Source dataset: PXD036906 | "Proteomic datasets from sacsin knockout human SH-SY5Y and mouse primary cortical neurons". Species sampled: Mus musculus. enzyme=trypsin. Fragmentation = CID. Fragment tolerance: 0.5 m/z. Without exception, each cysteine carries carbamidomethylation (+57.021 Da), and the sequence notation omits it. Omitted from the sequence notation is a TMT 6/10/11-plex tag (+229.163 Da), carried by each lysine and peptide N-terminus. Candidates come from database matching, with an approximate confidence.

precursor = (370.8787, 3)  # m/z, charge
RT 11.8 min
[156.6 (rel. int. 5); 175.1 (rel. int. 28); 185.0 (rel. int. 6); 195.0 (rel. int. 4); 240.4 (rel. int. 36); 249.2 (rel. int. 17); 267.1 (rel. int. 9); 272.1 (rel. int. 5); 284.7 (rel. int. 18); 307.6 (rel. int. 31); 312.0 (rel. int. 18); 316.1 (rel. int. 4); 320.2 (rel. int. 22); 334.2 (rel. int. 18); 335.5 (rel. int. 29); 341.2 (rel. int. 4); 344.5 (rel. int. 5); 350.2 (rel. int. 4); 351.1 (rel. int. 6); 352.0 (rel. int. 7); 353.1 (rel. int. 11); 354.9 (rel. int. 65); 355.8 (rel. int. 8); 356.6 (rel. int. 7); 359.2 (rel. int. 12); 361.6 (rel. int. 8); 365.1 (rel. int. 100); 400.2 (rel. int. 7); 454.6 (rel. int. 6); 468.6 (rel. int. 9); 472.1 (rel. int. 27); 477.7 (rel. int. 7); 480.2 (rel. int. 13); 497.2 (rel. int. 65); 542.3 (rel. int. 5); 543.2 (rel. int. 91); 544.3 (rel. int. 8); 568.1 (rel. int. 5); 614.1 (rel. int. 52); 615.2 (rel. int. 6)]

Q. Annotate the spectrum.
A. 175.1 = y_1 +R, 312.0 = y_2 +H, 156.6 = y_2^2, 497.2 = y_4 +QG, 249.2 = y_4^2, 568.1 = y_5 +A, 284.7 = y_5^2, 320.2 = y_6^2 +A, 472.1 = b_2 +LE, 543.2 = b_3 +A, 614.1 = b_4 +A, 307.6 = b_4^2, 400.2 = b_6^2 +QG, 468.6 = b_7^2 +H, 351.1 = y_3-18, 352.0 = y_3-17, 365.1 = parent-18^3, 544.3 = b_3 iso1, 615.2 = b_4 iso1

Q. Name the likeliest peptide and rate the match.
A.
1. LEAAQGHR (0.99)